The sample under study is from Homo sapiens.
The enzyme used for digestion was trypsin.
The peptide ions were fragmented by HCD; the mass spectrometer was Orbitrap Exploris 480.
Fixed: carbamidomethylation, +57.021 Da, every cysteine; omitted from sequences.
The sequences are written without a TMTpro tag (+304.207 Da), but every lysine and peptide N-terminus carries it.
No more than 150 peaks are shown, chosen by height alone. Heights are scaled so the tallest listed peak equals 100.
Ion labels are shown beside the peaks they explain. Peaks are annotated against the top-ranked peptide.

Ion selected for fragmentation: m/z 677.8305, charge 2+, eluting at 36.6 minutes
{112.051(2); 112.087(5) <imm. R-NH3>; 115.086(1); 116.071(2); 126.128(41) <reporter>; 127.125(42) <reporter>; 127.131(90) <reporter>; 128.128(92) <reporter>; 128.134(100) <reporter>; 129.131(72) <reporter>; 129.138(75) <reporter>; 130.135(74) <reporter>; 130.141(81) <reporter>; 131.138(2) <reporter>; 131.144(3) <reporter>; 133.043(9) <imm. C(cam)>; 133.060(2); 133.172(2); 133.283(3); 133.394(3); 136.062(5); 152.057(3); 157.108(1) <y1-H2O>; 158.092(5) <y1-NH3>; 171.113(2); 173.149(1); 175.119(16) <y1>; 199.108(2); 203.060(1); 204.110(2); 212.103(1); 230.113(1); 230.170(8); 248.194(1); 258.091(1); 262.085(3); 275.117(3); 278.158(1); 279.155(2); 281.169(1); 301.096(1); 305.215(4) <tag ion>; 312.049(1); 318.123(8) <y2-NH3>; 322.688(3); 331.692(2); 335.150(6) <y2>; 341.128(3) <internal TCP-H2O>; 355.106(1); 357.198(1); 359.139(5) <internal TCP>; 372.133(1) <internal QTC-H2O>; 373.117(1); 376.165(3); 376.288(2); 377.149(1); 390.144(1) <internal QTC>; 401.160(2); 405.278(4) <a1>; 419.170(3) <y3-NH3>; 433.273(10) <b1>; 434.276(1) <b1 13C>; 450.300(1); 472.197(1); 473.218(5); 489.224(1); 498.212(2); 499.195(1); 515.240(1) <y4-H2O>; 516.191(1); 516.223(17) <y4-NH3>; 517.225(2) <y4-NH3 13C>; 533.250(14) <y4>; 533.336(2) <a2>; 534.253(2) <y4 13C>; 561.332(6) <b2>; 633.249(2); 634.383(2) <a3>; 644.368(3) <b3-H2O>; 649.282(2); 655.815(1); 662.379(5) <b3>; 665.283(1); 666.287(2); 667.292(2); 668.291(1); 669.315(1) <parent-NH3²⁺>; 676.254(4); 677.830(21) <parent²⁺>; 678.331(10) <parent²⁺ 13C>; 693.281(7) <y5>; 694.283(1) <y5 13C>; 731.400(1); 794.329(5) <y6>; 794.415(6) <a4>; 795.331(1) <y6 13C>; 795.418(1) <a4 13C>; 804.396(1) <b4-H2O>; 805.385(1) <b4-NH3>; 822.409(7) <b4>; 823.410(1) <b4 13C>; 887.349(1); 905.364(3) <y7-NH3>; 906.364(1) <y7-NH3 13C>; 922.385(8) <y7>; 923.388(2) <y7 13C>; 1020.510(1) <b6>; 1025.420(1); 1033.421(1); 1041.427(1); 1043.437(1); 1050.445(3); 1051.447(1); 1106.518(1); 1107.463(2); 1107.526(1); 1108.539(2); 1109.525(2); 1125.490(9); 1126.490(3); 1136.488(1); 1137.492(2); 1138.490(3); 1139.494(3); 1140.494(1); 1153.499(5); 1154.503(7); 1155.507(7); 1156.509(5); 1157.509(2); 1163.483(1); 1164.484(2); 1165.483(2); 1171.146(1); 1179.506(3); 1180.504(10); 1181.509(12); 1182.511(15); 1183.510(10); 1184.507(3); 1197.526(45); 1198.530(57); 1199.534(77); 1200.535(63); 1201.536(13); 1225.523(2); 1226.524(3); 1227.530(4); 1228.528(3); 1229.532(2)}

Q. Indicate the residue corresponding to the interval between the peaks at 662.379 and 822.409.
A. The two peaks differ by 160.030; this matches cysteine (C) with carbamidomethylation, residue mass 160.031.

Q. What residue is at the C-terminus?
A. Arginine, R.

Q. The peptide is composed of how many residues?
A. 8 residues in total.

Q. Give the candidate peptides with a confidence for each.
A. QQTCPTCR
Probability correct: 0.99

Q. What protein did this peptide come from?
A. E3 ubiquitin-protein ligase synoviolin (SYVN1, Q86TM6), residues 323 to 330.

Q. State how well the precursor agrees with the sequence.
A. Using the theoretical m/z of 677.8300, one obtains an error of +0.8 ppm.

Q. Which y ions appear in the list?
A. y1, y2, y4, y5, y6 and y7.